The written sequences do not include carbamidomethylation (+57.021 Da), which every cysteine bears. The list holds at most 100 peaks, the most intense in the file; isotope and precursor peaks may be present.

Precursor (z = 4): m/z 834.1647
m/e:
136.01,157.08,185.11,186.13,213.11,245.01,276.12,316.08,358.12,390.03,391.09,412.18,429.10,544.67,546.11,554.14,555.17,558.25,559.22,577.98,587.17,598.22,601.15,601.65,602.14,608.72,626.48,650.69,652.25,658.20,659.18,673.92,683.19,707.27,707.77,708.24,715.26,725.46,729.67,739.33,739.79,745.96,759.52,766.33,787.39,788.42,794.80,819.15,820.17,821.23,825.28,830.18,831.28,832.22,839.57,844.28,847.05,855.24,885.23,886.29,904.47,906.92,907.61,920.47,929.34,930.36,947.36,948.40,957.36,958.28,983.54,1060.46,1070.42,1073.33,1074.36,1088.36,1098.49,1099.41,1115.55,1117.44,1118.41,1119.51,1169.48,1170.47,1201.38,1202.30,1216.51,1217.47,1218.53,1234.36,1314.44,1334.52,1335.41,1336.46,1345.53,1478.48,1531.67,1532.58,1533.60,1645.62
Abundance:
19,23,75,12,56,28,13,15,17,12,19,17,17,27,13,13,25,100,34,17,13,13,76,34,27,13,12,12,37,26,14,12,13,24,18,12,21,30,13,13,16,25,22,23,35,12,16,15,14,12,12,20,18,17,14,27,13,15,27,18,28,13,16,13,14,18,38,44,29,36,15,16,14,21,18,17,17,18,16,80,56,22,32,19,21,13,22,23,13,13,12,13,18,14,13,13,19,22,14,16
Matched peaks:
| m/z | ion |
|---|---|
| 136.01 | imm(Y) |
| 185.11 | a2 |
| 213.11 | b2 |
| 558.25 | y5 |
| 559.22 | y5 isotope |
| 608.72 | y11^2+ |
| 707.27 | b13^2+ |
| 766.33 | y14^2+ |
| 787.39 | y7 |
| 788.42 | y7 isotope |
| 904.47 | y16^2+ |
| 929.34 | y8-H2O |
| 930.36 | b17^2+ or y8-NH3 |
| 947.36 | y8 |
| 1060.46 | y9 |
| 1098.49 | b10 |
| 1117.44 | y10 |
| 1118.41 | y10 isotope |
| 1169.48 | b11 |
| 1170.47 | b11 isotope |
| 1216.51 | y11 |
| 1345.53 | y12 |
| 1531.67 | y14 |
| 1532.58 | y14 isotope |
Sequence: IVIGEGERDEAPM(ox)LYIGEEVGICTQPDAKK, firm, 99%
Elemental formula: C143H233N37O50S2
Monoisotopic mass: 3332.6268 Da
Explained intensity: 35%
Backbone bonds with an ion: 13 of 29
Protein match: D-fructose 1,6-bisphosphatase class 2/sedoheptulose 1,7-bisphosphatase (Tery_0948, Q117I5)
Precursor neutral mass: 3332.630 Da
Stretches of unproven order: I1-V2, I3-E10, P12-M13, Y15-I16, G17-E18, T24-Q25, P26-K30

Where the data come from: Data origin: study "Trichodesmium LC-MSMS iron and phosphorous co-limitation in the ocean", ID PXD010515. This one is from Trichodesmium erythraeum IMS101. The sample: strain: IMS101. Protein cleavage by trypsin. Acquired on Orbitrap Fusion. Fragment m/z values are accurate only to about 0.5.